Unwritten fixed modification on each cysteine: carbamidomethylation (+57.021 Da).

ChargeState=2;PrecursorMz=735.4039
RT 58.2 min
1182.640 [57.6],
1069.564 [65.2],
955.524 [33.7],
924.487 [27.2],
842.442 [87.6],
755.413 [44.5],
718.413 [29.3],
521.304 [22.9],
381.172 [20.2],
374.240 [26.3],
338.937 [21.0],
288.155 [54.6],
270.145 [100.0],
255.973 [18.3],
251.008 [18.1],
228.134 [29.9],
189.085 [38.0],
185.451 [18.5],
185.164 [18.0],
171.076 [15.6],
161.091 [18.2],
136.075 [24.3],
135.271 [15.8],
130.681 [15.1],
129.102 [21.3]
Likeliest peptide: TSVLNLSSFFNLK [very high]
PTMs: none
Elemental formula: C68H108N16O20
Calculated monoisotopic mass: 1468.7926 Da
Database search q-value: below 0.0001
Taxon: Saccharomyces cerevisiae
Fragment ions: {"129.10": "y1-H2O", "161.09": "a2", "171.08": "b2-H2O", "189.09": "b2", "228.13": "internal-LN", "270.15": "b3-H2O", "288.16": "b3", "374.24": "y3", "521.30": "y4", "755.41": "y6", "842.44": "y7", "955.52": "y8", "1069.56": "y9", "1182.64": "y10"}

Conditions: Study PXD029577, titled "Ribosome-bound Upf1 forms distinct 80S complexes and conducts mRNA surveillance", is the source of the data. The material is from Saccharomyces cerevisiae. Recorded for this sample: method: Orbitrap Fusion Lumos, C-terminal FLAG tag dataset. Peptides were generated by digestion with trypsin.